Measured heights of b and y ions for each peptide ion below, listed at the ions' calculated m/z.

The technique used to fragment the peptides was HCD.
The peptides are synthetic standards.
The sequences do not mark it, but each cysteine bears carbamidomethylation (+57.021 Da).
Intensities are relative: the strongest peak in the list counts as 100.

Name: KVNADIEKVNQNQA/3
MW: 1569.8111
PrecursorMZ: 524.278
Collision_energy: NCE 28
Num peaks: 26
218.114 18 y2
228.171 6 b2
264.642 15 b5^2
321.184 7 b6^2
332.156 8 y3
342.214 7 b3
385.706 9 b7^2
413.251 15 b4
449.753 6 b8^2
460.215 2 y4
465.736 1 y8^2
499.287 24 b9^2
522.278 1 y9^2
528.278 100 b5
556.309 40 b10^2
574.258 2 y5
620.338 44 b11^2
641.362 35 b6
673.326 1 y6
677.360 36 b12^2
741.389 14 b13^2
770.404 22 b7
801.421 2 y7
898.499 3 b8
930.464 1 y8
997.568 1 b9

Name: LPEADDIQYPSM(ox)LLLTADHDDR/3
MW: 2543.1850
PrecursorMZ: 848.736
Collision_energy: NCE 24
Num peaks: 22
175.119 36 y1
211.144 11 b2
290.146 20 y2
415.175 18 y7^2
542.232 10 y4
641.278 13 b6
657.259 13 y5
728.296 17 y6
750.362 100 y13^2
754.362 16 b7
829.344 74 y7
831.893 51 y14^2
882.420 15 b8
895.923 52 y15^2
942.428 67 y8
952.465 15 y16^2
1045.484 61 b9
1055.512 15 y9
1103.010 33 y19^2
1128.031 48 b20^2
1167.531 46 y20^2
1499.716 15 y13

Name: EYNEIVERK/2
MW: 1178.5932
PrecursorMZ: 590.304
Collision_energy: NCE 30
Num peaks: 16
147.113 14 y1
293.113 23 b2
303.214 31 y2
387.229 6 y6^2
407.156 15 b3
432.257 39 y3
444.251 43 y7^2
517.251 4 b8^2
525.783 36 y8^2
531.325 100 y4
536.199 20 b4
644.409 92 y5
649.283 5 b5
773.452 43 y6
887.495 80 y7
1033.495 8 b8

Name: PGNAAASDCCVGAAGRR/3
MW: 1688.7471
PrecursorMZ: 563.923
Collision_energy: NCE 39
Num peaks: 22
155.081 37 b2
175.119 18 y1
269.124 52 b3
294.172 2 y6^2
340.162 19 b4
343.706 3 y7^2
411.199 6 b5
423.722 4 y8^2
459.279 3 y4
503.737 98 y9^2
530.316 2 y5
561.251 10 y10^2
587.337 11 y6
604.767 26 y11^2
640.285 48 y12^2
675.804 66 y13^2
686.406 5 y7
711.322 42 y14^2
768.344 36 y15^2
796.854 100 y16^2
1006.467 2 y9
1208.526 3 y11

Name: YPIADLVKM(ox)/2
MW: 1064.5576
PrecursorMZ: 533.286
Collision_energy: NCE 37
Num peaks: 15
166.053 49 y1
261.123 38 b2
294.148 100 y2
374.207 6 b3
393.217 25 y3
445.245 5 b4
451.754 28 y8^2
506.301 15 y4
560.271 10 b5
621.328 17 y5
673.356 5 b6
692.365 67 y6
772.424 1 b7
805.449 28 y7
902.502 8 y8

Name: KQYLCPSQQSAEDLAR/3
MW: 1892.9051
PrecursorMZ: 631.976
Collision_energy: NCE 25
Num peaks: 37
175.119 8 y1
246.156 6 y2
257.161 3 b2
337.677 2 y6^2
347.173 8 b5^2
359.240 8 y3
381.193 4 y7^2
395.699 4 b6^2
420.224 8 b3
439.215 12 b7^2
445.222 8 y8^2
474.267 17 y4
503.245 11 b8^2
509.252 7 y9^2
533.308 37 b4
567.274 23 b9^2
601.294 72 y11^2
603.310 44 y5
610.790 13 b10^2
646.309 2 b11^2
674.347 57 y6
681.309 31 y12^2
693.339 94 b5
710.830 2 b12^2
737.851 3 y13^2
761.379 100 y7
768.343 2 b13^2
790.392 2 b6
819.383 2 y14^2
860.404 4 b15^2
877.424 19 b7
889.437 53 y8
1005.482 20 b8
1017.496 13 y9
1104.528 5 y10
1133.541 5 b9
1201.581 4 y11

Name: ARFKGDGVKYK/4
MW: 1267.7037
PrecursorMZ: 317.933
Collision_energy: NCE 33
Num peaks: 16
147.113 82 y1
228.146 100 b2
280.669 13 b5^2
297.684 26 y5^2
310.176 95 y2
338.182 22 b6^2
355.198 18 y6^2
366.693 18 b7^2
375.214 47 b3
438.271 42 y3
503.309 21 b4
537.340 6 y4
560.330 18 b5
594.361 21 y5
675.357 15 b6
732.379 30 b7